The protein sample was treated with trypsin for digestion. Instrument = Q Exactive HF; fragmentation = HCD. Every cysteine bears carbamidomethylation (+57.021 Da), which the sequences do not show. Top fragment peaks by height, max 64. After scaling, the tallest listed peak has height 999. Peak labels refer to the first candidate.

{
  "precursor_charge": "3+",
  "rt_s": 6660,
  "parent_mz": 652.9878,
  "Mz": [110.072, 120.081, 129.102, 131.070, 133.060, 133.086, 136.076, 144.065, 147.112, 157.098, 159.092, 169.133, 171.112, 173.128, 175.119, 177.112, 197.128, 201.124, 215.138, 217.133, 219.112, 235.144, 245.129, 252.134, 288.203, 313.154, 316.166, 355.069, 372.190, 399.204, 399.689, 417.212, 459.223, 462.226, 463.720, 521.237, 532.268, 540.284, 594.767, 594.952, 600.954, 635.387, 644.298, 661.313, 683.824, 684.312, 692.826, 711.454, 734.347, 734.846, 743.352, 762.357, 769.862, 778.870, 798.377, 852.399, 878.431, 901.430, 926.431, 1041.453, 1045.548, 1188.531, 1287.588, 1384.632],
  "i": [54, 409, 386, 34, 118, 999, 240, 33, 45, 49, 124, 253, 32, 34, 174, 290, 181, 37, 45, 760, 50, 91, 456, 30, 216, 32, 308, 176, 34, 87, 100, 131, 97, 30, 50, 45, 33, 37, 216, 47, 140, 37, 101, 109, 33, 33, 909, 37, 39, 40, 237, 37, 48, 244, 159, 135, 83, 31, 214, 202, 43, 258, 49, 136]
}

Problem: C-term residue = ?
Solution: Arginine (R).

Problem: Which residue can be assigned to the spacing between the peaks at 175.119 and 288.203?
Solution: Gap of 113.084 observed, consistent with residue mass 113.084 for leucine or isoleucine (L/I).

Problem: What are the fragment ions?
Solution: {"y12++": 692.826, "internal-PF-CO": 217.133, "internal-PF": 245.129, "immonium F": 120.081, "a2": 129.102, "internal-PFA": 316.166, "y10": 1188.531, "internal-VP-CO": 169.133, "y14++": 778.870, "y13++": 743.352, "y2": 288.203, "y10++": 594.767, "y8": 926.431, "y9": 1041.453, "internal-VP": 197.128, "y1": 175.119, "y6": 798.377, "y16+++": 600.954, "y12": 1384.632, "y15++": 852.399, "internal-PFAT": 417.212, "y5": 661.313, "y11++": 644.298, "y6++": 399.689, "internal-PVFD": 459.223, "immonium H": 110.072, "internal-FA": 219.112, "y8++": 463.720, "y11": 1287.588, "b2": 157.098, "y14-H2O++": 769.862, "y9++": 521.237, "y13-NH3++": 734.846, "y13-H2O++": 734.347, "y12-H2O++": 683.824, "y12-NH3++": 684.312, "y4": 532.268}

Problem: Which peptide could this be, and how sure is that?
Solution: GVPFATPVFDGAHEDEIR
Confidence: 99%
Competing matches: n/a